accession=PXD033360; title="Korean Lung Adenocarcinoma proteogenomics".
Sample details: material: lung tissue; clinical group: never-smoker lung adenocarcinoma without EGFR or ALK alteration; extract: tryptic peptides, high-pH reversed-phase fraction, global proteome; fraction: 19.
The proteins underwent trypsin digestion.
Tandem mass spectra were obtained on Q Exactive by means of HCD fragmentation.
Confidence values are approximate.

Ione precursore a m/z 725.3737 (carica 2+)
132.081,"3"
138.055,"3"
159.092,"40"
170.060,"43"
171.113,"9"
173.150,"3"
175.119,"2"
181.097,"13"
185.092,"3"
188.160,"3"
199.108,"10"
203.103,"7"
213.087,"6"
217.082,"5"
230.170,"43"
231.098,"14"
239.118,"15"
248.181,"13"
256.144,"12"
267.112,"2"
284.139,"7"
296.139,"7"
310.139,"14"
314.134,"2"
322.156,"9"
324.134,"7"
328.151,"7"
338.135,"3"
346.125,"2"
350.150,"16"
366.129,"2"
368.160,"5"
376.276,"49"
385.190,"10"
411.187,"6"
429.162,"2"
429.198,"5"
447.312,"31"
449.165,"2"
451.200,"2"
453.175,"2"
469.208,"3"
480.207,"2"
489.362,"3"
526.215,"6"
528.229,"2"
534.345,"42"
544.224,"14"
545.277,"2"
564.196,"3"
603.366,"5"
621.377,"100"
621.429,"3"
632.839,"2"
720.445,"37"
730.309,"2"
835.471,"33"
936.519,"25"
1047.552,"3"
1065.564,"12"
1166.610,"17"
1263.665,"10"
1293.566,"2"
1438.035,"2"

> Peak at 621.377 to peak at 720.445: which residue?
The residue matching the gap of 99.068 is valine (V), residue mass 99.068.

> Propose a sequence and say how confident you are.
WPTETDVSSAK(tmt) (firm)

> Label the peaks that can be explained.
621.38	y4
376.28	y1
230.17	cleaved tag
534.35	y3
159.09	Imm-W
720.45	y5
835.47	y6
447.31	y2
936.52	y7
1166.61	y9
544.22	internal PTETD
231.10	internal TE
310.14	internal PTE-H2O
181.10	internal PT-H2O
1065.56	y8
256.14	a2
199.11	internal PT
385.19	b3
1263.67	y10
171.11	internal PT-CO
284.14	b2
328.15	internal PTE
203.10	internal TE-CO
213.09	internal TE-H2O
217.08	internal TD
429.20	internal PTET
603.37	y4-H2O
1047.55	y8-H2O
730.31	b6
346.13	internal ETD

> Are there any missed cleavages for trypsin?
No missed cleavages.

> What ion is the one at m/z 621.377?
m/z 621.377, ion y4, the last 4 residues (SSAK), charge 1+.

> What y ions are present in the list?
y1, y2, y3, y4, y5, y6, y7, y8, y9 and y10.

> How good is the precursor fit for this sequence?
With a calculated m/z of 725.3748, the error comes to -1.5 ppm.